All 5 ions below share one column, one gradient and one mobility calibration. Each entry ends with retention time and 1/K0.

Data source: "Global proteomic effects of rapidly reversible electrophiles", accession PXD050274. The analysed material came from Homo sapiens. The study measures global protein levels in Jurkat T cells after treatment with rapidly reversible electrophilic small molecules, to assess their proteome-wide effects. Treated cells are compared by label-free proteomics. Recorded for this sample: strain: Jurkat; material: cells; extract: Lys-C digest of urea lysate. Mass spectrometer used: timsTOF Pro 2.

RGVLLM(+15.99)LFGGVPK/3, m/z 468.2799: 39.4 min, 1/K0 0.790
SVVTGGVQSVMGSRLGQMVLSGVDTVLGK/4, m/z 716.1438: 53.9 min, 1/K0 0.963
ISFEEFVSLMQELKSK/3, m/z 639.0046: 49.8 min, 1/K0 0.892
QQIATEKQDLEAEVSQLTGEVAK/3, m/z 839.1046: 39.3 min, 1/K0 1.044
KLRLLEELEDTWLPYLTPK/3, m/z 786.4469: 52.6 min, 1/K0 0.988